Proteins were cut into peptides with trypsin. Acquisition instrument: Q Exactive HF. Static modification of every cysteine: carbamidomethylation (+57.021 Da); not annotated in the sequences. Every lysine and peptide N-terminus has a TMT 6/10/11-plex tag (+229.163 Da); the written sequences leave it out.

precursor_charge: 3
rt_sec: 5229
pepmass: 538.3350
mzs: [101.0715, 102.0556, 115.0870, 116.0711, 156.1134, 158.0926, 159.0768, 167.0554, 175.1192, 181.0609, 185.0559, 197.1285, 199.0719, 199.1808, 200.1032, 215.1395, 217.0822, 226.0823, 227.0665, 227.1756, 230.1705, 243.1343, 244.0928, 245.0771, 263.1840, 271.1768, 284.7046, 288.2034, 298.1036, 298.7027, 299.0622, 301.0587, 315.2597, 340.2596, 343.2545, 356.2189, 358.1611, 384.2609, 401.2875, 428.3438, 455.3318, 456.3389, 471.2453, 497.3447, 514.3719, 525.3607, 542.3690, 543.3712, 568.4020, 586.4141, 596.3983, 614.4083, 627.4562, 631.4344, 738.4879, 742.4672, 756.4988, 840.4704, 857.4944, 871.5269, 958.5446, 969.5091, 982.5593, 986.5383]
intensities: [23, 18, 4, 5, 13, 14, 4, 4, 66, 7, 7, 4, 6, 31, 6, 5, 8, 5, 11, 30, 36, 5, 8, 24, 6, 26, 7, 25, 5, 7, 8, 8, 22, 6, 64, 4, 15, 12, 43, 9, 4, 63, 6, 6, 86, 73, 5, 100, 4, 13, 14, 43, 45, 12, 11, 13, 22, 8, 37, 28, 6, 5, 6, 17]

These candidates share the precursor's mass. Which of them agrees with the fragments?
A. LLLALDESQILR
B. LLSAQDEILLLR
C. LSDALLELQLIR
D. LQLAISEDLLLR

Answer: B

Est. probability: 0.99
Fragment matches: 543.3712 = b3, 514.3719 = y4, 525.3607 = b3-18, 175.1192 = y1, 343.2545 = b1, 456.3389 = b2, 627.4562 = y5, 614.4083 = b4, 401.2875 = y3, 857.4944 = b6, 230.1705 = cleaved tag, 199.1808 = int IL-28, 227.1756 = int IL, 871.5269 = y7, 271.1768 = y2-17, 288.2034 = y2, 245.0771 = int DE, 101.0715 = immonium Q, 756.4988 = y6, 315.2597 = a1, 102.0556 = immonium E, 986.5383 = b7, 358.1611 = int DEI, 596.3983 = b4-18, 158.0926 = y1-17, 586.4141 = a4, 742.4672 = b5, 384.2609 = y3-17, 738.4879 = y6-18, 227.0665 = int DE-18, 428.3438 = a2, 244.0928 = int QD, 217.0822 = int DE-28, 840.4704 = b6-17, 471.2453 = int DEIL, 497.3447 = y4-17, 982.5593 = y8-17, 958.5446 = a7, 340.2596 = int ILL, 200.1032 = int AQ, 969.5091 = b7-17, 215.1395 = int EI-28, 243.1343 = int EI, 356.2189 = int EIL, 159.0768 = int SA